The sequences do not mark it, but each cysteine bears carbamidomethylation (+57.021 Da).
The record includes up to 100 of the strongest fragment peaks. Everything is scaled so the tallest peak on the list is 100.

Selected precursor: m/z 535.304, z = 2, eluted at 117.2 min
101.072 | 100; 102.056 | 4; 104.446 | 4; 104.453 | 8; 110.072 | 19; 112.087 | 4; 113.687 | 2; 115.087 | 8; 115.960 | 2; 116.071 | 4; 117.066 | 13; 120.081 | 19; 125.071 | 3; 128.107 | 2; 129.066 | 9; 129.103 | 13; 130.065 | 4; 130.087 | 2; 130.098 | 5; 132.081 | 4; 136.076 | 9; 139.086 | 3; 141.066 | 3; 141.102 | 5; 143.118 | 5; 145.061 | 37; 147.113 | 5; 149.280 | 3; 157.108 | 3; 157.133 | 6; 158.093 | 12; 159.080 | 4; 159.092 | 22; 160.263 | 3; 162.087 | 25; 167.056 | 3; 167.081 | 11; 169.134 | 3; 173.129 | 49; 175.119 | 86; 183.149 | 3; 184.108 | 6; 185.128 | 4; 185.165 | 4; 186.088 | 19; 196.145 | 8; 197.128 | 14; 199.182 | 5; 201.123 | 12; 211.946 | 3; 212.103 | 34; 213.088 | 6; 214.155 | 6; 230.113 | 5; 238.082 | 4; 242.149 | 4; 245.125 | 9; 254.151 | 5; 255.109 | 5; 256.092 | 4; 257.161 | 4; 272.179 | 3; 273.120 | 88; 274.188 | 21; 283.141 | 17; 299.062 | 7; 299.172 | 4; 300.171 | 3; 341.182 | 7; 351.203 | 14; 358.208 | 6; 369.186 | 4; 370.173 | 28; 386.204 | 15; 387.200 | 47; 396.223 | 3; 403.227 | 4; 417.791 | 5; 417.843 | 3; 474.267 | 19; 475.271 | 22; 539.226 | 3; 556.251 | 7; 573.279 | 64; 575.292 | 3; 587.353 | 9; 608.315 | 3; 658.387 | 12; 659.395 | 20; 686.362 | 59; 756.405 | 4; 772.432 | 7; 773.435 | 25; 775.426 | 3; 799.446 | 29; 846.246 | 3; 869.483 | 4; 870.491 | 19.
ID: SLPNAIAEVR - very high, 99%
Elemental formula: C46H80N14O15
Monoisotopic mass: 1068.5928 Da
Explained intensity: 21%
Bonds covered: 8 of 9
Organism: Bordetella bronchiseptica
Observed mass: 1068.593 Da
Order not shown by the fragments: S1-L2
Matched peaks: y1 at 175.119; a2 at 173.129; y2 at 274.188; y4 at 474.267; y3-NH3 at 386.204; b2 at 201.123; y1-NH3 at 158.093; y6 at 658.387; y5 at 587.353; y7 at 772.432; R-NH3 immonium at 112.087; y2-NH3 at 257.161; y8 at 869.483; E immonium at 102.056; y3 at 403.227; y1-H2O at 157.108
Probably co-isolated: SGQIIWPDR, 2+, precursor 536.28. Ions: b2 at 145.061; b3 at 273.120; y3 at 387.200; y4 at 573.279; y5 at 686.362; y6 at 799.446

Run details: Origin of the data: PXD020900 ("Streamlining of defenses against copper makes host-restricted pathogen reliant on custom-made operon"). This one is from Bordetella bronchiseptica. The peptides come from proteins digested with trypsin. Acquired on Q Exactive.